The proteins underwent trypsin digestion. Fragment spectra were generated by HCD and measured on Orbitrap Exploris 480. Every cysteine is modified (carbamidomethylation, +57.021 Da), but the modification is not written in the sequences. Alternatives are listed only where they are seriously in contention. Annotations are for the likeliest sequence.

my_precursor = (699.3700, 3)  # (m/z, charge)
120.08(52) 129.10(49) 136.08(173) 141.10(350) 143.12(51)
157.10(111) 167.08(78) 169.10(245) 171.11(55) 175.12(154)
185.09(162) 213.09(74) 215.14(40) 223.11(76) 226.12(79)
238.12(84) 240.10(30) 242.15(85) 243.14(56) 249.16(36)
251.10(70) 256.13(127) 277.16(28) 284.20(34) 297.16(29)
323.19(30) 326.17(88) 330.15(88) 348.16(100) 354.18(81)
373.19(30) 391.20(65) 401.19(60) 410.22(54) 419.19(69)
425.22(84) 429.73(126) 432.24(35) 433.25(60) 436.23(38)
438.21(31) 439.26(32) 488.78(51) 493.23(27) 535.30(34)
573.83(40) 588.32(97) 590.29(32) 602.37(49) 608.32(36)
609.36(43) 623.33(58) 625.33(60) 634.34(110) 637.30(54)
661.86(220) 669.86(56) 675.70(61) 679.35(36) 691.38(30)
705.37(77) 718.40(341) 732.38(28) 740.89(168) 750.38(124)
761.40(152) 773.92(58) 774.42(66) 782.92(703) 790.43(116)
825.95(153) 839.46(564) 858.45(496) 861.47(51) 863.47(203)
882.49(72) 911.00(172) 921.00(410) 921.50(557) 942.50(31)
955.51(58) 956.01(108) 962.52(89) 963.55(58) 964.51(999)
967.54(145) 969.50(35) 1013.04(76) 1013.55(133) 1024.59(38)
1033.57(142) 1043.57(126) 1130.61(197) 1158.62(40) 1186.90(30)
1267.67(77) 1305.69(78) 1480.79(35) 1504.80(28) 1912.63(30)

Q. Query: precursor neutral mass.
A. The calculation (m/z − 1.00728) × 3 returns 2095.088 Da.

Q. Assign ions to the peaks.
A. 175.12 y1 | 602.37 y5 | 861.47 y7 | 962.52 y8 | 588.32 y10(2+) | 661.86 y11(2+) | 718.40 y12(2+) | 782.92 y13(2+) | 839.46 y14(2+) | 921.00 y15(2+) | 964.51 y16(2+) | 1013.04 y17(2+) | 675.70 y17(3+) | 169.10 b2 | 256.13 b3 | 419.19 b4 | 1158.62 y10-NH3 | 1305.69 y11-NH3 | 773.92 y13-H2O(2+) | 955.51 y16-H2O(2+) | 238.12 b3-H2O | 401.19 b4-H2O | 141.10 a2 | 391.20 a4 | 157.10 internal PS-CO | 167.08 internal PS-H2O | 185.09 internal PS | 215.14 internal IE-CO | 223.11 internal SY-CO | 242.15 internal QL | 243.14 internal IE | 249.16 internal YI-CO | 251.10 internal SY | 277.16 internal YI | 330.15 internal PSY-H2O | 348.16 internal PSY | 373.19 internal MQL | 493.23 internal SYIE | 590.29 internal PSYIE | 120.08 imm F | 136.08 imm Y | 774.42 y13-H2O(2+)+i | 921.50 y15(2+)+i | 956.01 y16-H2O(2+)+i | 1013.55 y17(2+)+i

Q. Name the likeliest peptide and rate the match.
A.
- APSYIEIFGRTMQLNLSR (near certain, 99%)